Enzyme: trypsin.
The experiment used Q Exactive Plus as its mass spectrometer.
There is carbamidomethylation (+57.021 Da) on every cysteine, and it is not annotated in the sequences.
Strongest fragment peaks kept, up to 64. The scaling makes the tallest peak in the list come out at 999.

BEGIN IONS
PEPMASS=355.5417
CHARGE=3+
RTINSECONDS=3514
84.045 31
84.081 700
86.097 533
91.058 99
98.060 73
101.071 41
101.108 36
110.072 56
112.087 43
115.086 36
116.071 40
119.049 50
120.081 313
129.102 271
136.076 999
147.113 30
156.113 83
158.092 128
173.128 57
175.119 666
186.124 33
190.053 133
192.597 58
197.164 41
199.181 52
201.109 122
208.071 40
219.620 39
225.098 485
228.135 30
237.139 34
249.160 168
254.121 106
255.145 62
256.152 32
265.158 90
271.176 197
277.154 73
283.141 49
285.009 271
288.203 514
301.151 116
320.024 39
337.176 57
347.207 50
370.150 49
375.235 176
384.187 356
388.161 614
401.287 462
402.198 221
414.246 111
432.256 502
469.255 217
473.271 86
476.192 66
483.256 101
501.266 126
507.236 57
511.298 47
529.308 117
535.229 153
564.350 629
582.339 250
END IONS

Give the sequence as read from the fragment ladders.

The precursor ion (m/z 355.5417, charge 3+) has a neutral mass of 1063.603 Da.

y series, C-terminal residue first, counted from water plus a proton (19.018):
y1 175.119: +156.101 = R
y2 288.203: +113.084 = L/I
y3 401.287: +113.084 = L/I
y4 564.350: +163.063 = Y
What is left from the last y ion to MH+: 500.26 = a gap of unknown composition

b series (read from the N-terminus; start 1.007, a proton):
b2 186.124: +185.117 = a gap consistent with G + K
b3 301.151: +115.027 = D
b4 402.198: +101.047 = T
b5 501.266: +99.068 = V

The steps fix [185.117 Da]DTVYLLR, where a mass stands for residues that they leave open. Mass does not tell L from I, so L stands for either.

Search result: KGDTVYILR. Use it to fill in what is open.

KG weighs 185.116, for the gap of 185.117.
Calculated mass 1063.603 Da; observed 1063.603 Da.

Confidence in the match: 99%
Ions assigned: immonium K-NH3 84.081; immonium L/I 86.097; a(1) 101.108; immonium R-NH3 112.087; immonium Y 136.076; y(1)-NH3 158.092; y(1) 175.119; b(2) 186.124; b(4)-H2O²⁺ 192.597; YI-CO internal 249.160; y(2)-NH3 271.176; YI internal 277.154; b(3)-H2O 283.141; y(2) 288.203; b(3) 301.151; b(4)-H2O 384.187; y(3) 401.287; b(4) 402.198; a(5) 473.271; b(5)-H2O 483.256; b(5) 501.266; y(4) 564.350
Apparently also in the isolation window: SHYFPGSLR, 3+, precursor 355.18. Ions: b(2) 225.098; y(3) 375.235; b(3) 388.161; y(4) 432.256; y(5) 529.308; b(4) 535.229